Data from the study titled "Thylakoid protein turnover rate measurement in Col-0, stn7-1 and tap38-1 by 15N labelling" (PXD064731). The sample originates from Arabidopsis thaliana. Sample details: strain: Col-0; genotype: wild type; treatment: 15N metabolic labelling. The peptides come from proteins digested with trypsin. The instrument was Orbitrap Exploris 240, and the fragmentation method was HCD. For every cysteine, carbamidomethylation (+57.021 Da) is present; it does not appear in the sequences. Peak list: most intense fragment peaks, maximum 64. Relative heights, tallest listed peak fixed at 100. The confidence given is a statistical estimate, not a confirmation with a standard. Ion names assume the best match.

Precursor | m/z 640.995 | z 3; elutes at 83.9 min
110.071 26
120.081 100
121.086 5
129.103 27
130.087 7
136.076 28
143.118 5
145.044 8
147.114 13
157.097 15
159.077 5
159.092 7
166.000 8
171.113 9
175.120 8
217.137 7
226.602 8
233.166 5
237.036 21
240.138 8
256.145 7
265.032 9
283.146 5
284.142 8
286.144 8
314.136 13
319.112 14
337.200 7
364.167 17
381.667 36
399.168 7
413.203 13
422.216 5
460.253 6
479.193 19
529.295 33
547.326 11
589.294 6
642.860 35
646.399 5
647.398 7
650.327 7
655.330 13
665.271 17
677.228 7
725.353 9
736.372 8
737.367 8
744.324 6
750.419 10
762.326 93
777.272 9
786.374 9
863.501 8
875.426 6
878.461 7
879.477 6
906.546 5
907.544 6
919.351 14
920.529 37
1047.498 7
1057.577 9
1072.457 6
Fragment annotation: y1 +K 147.114 | y5 460.253 | y6 +E 589.294 | y7 +F 736.372 | y1-H2O 129.103 | y1-NH3 130.087 | y6-H2O^2+ 286.144 | y13-NH3^2+ 737.367 | Imm-F 120.081 | Imm-Y 136.076 | Imm-F 13C 121.086
Proposed sequence: LAM[Oxidation]VAM[Oxidation]LIFYFEAGQGK (confidence 0.90)
Modifications: oxidation on M3 and oxidation on M6 | Chemical formula: C89H137N19O24S2 | Calculated monoisotopic mass: 1919.9525 Da | Share of listed intensity explained: 24% | Backbone bonds with an ion: 4 of 16 | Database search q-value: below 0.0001 | Observed mass: 1919.963 Da